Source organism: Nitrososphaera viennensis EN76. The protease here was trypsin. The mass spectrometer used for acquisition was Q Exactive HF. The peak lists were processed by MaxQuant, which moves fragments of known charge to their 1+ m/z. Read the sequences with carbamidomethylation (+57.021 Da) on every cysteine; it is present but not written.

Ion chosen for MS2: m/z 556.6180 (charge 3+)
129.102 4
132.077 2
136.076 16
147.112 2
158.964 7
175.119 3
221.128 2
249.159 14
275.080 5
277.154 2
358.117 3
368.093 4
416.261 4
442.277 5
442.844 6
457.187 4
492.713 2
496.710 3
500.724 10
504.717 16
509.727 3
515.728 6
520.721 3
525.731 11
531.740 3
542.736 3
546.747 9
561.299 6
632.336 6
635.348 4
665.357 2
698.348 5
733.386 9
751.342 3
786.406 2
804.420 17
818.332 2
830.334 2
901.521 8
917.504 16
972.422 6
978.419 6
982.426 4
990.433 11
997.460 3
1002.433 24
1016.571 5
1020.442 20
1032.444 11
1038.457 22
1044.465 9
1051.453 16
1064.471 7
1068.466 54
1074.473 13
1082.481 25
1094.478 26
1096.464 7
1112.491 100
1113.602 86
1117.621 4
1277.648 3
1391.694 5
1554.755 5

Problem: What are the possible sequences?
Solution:
1) LYNCTVIATAGNKDK (0.99)

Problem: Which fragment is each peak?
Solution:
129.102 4 y1-H2O
132.077 2 none
136.076 16 immonium Y
147.112 2 y1
158.964 7 none
175.119 3 none
221.128 2 none
249.159 14 a2
275.080 5 none
277.154 2 b2
358.117 3 none
368.093 4 none
416.261 4 none
442.277 5 none
442.844 6 none
457.187 4 none
492.713 2 none
496.710 3 none
500.724 10 none
504.717 16 none
509.727 3 none
515.728 6 none
520.721 3 none
525.731 11 none
531.740 3 none
542.736 3 none
546.747 9 none
561.299 6 y5
632.336 6 y6
635.348 4 none
665.357 2 none
698.348 5 none
733.386 9 y7
751.342 3 b6
786.406 2 y8-H2O
804.420 17 y8
818.332 2 none
830.334 2 none
901.521 8 none
917.504 16 y9
972.422 6 none
978.419 6 none
982.426 4 none
990.433 11 none
997.460 3 none
1002.433 24 none
1016.571 5 y10
1020.442 20 none
1032.444 11 none
1038.457 22 none
1044.465 9 none
1051.453 16 none
1064.471 7 none
1068.466 54 none
1074.473 13 none
1082.481 25 none
1094.478 26 none
1096.464 7 none
1112.491 100 none
1113.602 86 none
1117.621 4 y11
1277.648 3 y12
1391.694 5 y13
1554.755 5 y14

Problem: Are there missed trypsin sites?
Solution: n = 1; after K13.